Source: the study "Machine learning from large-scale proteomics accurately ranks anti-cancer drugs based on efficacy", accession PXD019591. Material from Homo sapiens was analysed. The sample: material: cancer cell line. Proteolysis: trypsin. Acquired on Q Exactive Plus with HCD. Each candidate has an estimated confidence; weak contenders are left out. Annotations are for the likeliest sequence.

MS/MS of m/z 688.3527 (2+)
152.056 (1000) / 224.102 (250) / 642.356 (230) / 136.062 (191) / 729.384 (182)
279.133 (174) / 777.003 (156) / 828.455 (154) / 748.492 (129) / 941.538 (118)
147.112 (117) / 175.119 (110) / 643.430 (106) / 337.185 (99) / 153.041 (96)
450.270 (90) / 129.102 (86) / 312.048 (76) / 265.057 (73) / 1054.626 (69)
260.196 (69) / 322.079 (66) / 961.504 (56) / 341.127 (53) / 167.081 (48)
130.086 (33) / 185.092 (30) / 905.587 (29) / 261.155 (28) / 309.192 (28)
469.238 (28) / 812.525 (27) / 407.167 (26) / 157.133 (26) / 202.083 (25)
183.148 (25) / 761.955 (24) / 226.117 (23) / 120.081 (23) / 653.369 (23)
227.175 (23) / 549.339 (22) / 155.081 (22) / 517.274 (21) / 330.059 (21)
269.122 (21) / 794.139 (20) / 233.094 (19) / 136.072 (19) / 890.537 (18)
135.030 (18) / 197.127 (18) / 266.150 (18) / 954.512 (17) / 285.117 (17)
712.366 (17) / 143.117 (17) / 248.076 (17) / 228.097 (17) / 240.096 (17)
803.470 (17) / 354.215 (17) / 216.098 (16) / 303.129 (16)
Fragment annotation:
224.102	b3-H3PO4
642.356	y6
729.384	y7
828.455	y8
941.538	y9
147.112	y1
337.185	b4-H3PO4
450.270	b5-H3PO4
129.102	y1-H2O
265.057	b2
1054.626	y10
322.079	b3
167.081	b2-H3PO4
130.086	y1-NH3
261.155	y2
549.339	b6-H3PO4
269.122	internal PGN
712.366	y7-NH3
Best candidate: S(+79.97)PGLLVSPGNLNK
Confidence: 0.99
Could also be: none found
Modifications: phosphorylation on S1
Monoisotopic mass: 1374.6908 Da
Share of listed intensity explained: 37%
Cleavages seen: 8 of 12
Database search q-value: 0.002
Protein: Myocyte-specific enhancer factor 2C (MEF2C, Q06413)
Neutral mass: 1374.691 Da
Cleavage: one end was not made by the enzyme
Residues whose order the peaks leave open: S1-P2, P8-L11